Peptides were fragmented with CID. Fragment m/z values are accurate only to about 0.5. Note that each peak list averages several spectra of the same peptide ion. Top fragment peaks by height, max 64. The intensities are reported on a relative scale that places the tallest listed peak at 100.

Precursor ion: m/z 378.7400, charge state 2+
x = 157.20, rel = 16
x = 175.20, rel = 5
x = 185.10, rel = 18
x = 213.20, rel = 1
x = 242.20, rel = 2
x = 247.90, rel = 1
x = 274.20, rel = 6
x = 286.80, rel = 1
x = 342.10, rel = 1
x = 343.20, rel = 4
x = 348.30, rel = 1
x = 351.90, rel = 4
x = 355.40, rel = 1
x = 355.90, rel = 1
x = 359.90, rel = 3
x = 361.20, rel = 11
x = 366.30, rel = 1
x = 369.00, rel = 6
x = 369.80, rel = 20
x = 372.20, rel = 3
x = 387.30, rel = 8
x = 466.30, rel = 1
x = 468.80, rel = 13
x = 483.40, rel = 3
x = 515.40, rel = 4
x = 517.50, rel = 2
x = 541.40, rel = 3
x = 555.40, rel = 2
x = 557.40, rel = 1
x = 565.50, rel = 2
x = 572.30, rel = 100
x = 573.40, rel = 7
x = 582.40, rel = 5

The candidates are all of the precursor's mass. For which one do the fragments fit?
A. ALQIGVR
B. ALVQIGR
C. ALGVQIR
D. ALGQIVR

D (ALGQIVR). Series b and y, matched ions: 8 for A, 6 for B, 9 for C and 12 for D.

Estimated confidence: 99%
Annotated peaks:
572.30: y5
369.80: p-H2O++
185.10: b2
157.20: a2
387.30: y3
573.40: y5 isotope
274.20: y2
582.40: b6
175.20: y1
343.20: y6++
515.40: y4
483.40: b5